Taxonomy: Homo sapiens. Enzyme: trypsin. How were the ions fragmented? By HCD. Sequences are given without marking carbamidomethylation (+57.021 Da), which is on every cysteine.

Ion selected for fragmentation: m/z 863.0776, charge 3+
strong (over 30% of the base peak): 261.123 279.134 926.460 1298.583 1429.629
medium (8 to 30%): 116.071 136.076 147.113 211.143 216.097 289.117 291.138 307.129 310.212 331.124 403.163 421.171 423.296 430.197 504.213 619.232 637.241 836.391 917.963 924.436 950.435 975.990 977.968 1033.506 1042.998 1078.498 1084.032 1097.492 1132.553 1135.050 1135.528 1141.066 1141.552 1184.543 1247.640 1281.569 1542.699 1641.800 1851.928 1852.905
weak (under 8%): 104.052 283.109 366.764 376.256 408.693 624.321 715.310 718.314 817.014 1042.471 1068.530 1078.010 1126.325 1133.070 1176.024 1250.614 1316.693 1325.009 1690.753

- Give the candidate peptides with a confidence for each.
  (ac)-TYNTDVPLVLMNSFNTDEDTKK
Estimated confidence: very high, 99%
Other contenders: none found

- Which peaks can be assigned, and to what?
  immonium M (104.05), a1 (116.07), immonium Y (136.08), y1 (147.11), int. PL (211.14), int. NT (216.10), a2 (279.13), b2-H2O (289.12), b2 (307.13), int. VPL (310.21), int. NTD (331.12), y3 (376.26), b3-H2O (403.16), b3 (421.17), int. PLVL (423.30), b4-H2O (504.21), b5-H2O (619.23), b5 (637.24), y12++ (715.31), b6-H2O (718.31), y7 (836.39), y16-NH3++ (917.96), y16++ (926.46), y8 (950.44), y17++ (975.99), y18++ (1033.51), y19++ (1084.03), y9 (1097.49), y20-NH3++ (1132.55), y20++ (1141.07), y10 (1184.54), y11-NH3 (1281.57), y11 (1298.58), y12 (1429.63), y13 (1542.70), y14 (1641.80), y16 (1851.93), b16 (1852.91)

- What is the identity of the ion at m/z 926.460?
  The peak at m/z 926.460 is the ion y16++, which here means the last 16 residues (PLVLMNSFNTDEDTKK), charge 2+.

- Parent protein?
  UTP--glucose-1-phosphate uridylyltransferase (UGP2, Q16851), residues 152 to 173.

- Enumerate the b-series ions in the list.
  b2, b3, b5 and b16.

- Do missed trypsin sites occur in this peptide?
  Missed sites: 1, after K21.